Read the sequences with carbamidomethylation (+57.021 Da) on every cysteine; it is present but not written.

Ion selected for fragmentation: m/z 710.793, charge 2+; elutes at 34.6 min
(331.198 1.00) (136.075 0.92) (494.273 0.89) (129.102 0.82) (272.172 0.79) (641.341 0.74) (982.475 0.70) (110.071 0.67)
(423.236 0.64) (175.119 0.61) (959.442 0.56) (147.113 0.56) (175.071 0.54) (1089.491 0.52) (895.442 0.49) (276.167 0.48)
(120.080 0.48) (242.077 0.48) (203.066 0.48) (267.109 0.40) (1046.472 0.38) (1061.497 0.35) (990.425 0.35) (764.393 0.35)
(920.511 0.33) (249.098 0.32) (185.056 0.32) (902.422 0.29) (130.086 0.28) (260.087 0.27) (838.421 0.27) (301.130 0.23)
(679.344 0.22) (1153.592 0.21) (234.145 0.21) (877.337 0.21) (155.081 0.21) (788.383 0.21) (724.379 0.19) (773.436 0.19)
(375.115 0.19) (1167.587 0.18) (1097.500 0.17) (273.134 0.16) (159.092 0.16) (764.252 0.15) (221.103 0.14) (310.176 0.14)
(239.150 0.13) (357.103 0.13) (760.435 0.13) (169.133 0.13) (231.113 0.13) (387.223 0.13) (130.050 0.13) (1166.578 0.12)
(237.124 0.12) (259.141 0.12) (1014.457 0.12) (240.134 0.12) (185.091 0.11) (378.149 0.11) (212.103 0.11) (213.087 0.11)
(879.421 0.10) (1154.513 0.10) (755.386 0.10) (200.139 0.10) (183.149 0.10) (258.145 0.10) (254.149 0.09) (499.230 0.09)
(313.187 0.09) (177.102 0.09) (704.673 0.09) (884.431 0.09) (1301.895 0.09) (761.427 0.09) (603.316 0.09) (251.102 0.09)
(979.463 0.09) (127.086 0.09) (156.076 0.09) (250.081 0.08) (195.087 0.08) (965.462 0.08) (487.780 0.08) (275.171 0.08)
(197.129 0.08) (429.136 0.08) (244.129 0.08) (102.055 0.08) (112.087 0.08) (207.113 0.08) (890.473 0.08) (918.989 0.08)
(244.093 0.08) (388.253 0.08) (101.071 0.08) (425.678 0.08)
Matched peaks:
175.119 y1 +R
276.167 y2 +T
423.236 y3 +F
494.273 y4 +A
641.341 y5 +F
788.383 y6 +M[Oxidation]
902.422 y7 +N
959.442 y8 +G
1046.472 y9 +S
203.066 b2 +DS
260.087 b3 +G
375.115 b4 +D
259.141 y2-17
724.379 y6-64
838.421 y7-64
895.442 y8-64
982.475 y9-64
1097.500 y10-64
185.056 b2-18
242.077 b3-18
357.103 b4-18
175.071 a2
112.087 immonium R-17
120.080 immonium F
Best hit: DSGDSGNM[Oxidation]FAFTR
Conf.: 0.99
Other possibilities: none in contention
Modifications: oxidation on M8 | Monoisotopic mass: 1419.5725 Da | Explained intensity: 40% | Taxon: Prevotella intermedia | Observed mass: 1419.571 Da | Specificity: one end was not made by the enzyme

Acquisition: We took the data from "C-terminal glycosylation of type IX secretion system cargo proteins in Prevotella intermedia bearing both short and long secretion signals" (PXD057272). organism=Prevotella intermedia ATCC 25611 = DSM 20706. Experimental condition: strain: ATCC 25611; medium: brain-heart infusion and tryptic soy broth with hemin, vitamin K and cysteine; time: 24 h growth. Proteins were proteolysed with trypsin. Data were collected on Orbitrap Fusion Lumos.